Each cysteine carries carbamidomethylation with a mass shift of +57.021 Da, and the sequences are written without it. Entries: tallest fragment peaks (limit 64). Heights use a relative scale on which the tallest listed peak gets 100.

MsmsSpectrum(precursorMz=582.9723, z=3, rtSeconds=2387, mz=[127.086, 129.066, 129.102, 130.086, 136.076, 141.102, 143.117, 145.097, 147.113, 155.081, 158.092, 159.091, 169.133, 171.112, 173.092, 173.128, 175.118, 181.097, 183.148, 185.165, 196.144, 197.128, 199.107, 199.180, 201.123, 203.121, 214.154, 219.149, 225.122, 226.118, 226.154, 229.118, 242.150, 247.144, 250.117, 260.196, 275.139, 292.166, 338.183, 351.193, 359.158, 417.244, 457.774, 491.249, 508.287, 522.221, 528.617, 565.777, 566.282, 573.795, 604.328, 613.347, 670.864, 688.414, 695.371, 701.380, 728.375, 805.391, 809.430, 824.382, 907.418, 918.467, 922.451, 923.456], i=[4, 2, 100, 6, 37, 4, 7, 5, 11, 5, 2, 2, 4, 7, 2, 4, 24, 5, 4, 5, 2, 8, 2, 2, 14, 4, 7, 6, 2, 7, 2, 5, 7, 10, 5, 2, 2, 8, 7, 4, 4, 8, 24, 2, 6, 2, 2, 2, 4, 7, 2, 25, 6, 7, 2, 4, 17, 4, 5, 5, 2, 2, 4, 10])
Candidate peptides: {"YKDDPVDLRLDIER": "90%"}
Mods: none
Theoretical neutral mass: 1745.8948 Da
Precursor error: +0.1 ppm
Share of listed intensity explained: 32%
Backbone bonds with an ion: 7 of 13
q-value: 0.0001
Taxon: Homo sapiens
Precursor neutral mass: 1745.895 Da
Order not shown by the fragments: P5-D7, L8-D11, I12-E13
Annotated peaks: 136.076 [imm. Y], 158.092 [y1-17], 175.118 [y1], 275.139 [b2-17], 292.166 [b2], 359.158 [internal-KDD], 417.244 [y3], 457.774 [y7^2+], 522.221 [b4], 528.617 [y13^3+], 613.347 [y10^2+], 670.864 [y11^2+], 728.375 [y12^2+]

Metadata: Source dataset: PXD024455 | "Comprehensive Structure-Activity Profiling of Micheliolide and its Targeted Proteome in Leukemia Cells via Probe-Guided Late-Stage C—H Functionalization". Source species: Homo sapiens. Sample conditions: strain: M9-ENL1; material: cell lysate; extract: neutravidin pull-down with biotinylated micheliolide probe. The proteins underwent trypsin digestion. MS instrument: Q Exactive Plus | fragmentation: HCD.